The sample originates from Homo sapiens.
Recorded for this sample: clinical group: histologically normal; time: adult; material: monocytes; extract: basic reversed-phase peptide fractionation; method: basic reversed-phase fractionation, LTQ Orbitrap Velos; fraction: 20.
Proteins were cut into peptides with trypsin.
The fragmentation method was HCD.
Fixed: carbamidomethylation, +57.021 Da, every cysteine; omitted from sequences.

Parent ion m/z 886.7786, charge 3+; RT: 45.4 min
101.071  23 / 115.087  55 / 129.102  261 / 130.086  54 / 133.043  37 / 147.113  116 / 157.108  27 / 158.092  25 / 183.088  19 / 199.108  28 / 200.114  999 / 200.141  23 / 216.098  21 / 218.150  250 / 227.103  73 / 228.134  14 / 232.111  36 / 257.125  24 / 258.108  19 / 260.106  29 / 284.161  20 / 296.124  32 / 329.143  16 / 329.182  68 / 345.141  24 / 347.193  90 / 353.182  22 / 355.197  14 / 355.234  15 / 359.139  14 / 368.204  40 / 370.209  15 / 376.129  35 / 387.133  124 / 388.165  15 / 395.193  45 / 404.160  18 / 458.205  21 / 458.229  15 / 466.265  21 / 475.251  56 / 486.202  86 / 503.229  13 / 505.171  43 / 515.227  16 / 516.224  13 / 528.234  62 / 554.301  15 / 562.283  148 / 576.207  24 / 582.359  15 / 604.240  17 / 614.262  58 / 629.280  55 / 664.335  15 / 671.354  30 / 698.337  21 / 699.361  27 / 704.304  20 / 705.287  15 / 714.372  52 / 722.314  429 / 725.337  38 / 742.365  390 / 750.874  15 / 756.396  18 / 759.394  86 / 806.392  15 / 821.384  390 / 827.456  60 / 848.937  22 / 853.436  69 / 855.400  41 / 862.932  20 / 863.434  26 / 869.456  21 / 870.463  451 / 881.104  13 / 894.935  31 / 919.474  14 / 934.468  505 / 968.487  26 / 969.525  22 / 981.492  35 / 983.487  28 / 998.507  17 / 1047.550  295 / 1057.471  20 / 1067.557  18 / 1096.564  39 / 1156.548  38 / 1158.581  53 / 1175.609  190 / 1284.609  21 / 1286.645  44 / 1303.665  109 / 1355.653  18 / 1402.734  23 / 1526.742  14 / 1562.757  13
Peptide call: (carb)-RPACTLKPECVQQLLVCSQEAK - firm, 99%
Modifications: carbamylation on the N-terminus; Monoisotopic mass: 2657.3088 Da; Precursor error: +2.0 ppm; Share of listed intensity explained: 87%; Bonds covered: 19 of 21; Protein match: Cytidine deaminase (CDA, P32320); Residues whose order the peaks leave open: P2-A3, P8-E9
Peak identities:
147.113: y1
218.150: y2
347.193: y3
475.251: y4
562.283: y5
722.314: y6
821.384: y7
934.468: y8
1047.550: y9
1175.609: y10
1303.665: y11
1402.734: y12
1562.757: y13
894.935: y15++
200.114: b1
368.204: b3
528.234: b4
629.280: b5
742.365: b6
870.463: b7
1096.564: b9
1355.653: b11
806.392: b13++
862.932: b14++
919.474: b15++
129.102: y1-H2O
130.086: y1-NH3
200.141: y2-H2O
329.182: y3-H2O
458.229: y4-NH3
704.304: y6-H2O
705.287: y6-NH3
1158.581: y10-NH3
1286.645: y11-NH3
725.337: b6-NH3
853.436: b7-NH3
714.372: a6
881.104: p-NH3+++
199.108: int. PE-CO
216.098: int. SQ
227.103: int. PE
228.134: int. VQ
232.111: int. CV-CO
257.125: int. QQ
258.108: int. QE
260.106: int. CV
329.143: int. QEA
345.141: int. SQE
355.197: int. KPE
355.234: int. QLL
370.209: int. QQL
376.129: int. CSQ
387.133: int. PEC
388.165: int. CVQ
486.202: int. PECV
505.171: int. CSQE
515.227: int. KPEC
516.224: int. CVQQ
614.262: int. PECVQ
671.354: int. PACTLK
101.071: imm. Q
133.043: imm. C(cam)
863.434: b14++ isotope